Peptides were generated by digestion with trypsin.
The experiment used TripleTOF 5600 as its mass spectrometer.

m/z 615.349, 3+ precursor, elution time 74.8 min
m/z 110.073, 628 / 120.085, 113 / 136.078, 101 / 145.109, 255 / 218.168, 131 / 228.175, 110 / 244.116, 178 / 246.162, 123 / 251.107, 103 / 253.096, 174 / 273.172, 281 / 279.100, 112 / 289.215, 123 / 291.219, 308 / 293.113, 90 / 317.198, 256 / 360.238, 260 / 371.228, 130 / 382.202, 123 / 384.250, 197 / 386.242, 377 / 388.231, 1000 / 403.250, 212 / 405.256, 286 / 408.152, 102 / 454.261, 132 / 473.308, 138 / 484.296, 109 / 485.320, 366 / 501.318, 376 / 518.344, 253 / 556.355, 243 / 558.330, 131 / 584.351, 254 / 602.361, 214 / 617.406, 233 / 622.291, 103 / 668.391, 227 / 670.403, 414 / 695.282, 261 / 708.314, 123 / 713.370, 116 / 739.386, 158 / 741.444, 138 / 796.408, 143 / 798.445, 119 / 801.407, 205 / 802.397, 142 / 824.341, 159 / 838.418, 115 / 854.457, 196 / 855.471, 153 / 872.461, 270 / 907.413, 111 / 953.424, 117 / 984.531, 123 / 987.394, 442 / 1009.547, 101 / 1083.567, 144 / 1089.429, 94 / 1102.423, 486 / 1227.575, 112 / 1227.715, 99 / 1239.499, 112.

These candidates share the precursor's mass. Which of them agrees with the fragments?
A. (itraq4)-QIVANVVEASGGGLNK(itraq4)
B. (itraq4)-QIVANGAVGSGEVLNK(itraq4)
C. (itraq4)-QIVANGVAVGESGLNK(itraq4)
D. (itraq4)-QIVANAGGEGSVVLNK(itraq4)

It is D, (itraq4)-QIVANAGGEGSVVLNK(itraq4).

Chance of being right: 99%
Peak identities: 145.109: cleaved tag; 273.172: b1; 291.219: y1; 388.231: y2-NH3; 405.256: y2; 485.320: b3; 501.318: y3-NH3; 518.344: y3; 556.355: b4; 617.406: y4; 670.403: b5; 741.444: b6; 798.445: b7; 855.471: b8; 984.531: b9